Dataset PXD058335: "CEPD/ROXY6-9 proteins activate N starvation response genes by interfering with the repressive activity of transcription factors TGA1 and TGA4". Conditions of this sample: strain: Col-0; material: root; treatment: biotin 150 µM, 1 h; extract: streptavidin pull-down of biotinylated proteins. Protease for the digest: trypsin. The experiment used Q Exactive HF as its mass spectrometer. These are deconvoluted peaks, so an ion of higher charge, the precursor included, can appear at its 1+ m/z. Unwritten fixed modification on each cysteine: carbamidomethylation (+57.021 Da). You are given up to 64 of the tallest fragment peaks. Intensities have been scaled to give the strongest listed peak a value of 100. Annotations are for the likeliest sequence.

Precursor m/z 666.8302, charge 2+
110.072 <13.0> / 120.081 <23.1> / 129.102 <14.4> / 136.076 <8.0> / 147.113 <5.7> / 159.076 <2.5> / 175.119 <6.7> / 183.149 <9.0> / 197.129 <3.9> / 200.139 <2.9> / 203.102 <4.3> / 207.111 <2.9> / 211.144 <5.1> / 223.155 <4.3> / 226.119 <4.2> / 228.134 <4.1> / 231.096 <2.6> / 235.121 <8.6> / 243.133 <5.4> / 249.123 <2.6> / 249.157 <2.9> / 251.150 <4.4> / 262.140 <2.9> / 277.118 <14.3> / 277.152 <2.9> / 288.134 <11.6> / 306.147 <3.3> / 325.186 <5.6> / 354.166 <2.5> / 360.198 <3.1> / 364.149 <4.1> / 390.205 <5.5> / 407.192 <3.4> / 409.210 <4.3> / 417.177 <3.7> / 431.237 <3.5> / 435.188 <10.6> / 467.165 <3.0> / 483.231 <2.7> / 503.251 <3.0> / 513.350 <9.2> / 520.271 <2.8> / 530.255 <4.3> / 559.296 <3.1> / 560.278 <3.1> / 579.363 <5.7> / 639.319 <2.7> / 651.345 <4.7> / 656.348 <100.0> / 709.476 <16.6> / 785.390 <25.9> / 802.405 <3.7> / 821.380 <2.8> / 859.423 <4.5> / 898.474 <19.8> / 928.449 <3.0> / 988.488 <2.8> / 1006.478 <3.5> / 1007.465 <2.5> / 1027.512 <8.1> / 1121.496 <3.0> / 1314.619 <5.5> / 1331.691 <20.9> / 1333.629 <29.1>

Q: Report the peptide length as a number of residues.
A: 13 amino acid residues.

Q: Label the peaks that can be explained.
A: 175.119 (y1 +R), 360.198 (y3 +GQ), 431.237 (y4 +A), 559.296 (y6 +GA), 656.348 (y7 +P), 785.390 (y8 +E), 898.474 (y9 +L), 1027.512 (y10 +E), 159.076 (b2 +AS), 306.147 (b3 +F), 435.188 (b4 +E), 639.319 (y7-NH3), 288.134 (b3-H2O), 417.177 (b4-H2O), 530.255 (b5-H2O), 407.192 (a4), 226.119 (int PGA), 243.133 (int EL), 249.123 (int FE-CO), 277.118 (int FE), 364.149 (int SFE), 390.205 (int FEL), 120.081 (imm F)

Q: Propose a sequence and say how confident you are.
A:
1. ASFELEPGAAGQR 0.99

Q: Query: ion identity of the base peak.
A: The m/z 656.348 peak is y7, meaning the last 7 residues (PGAAGQR), charge 1+.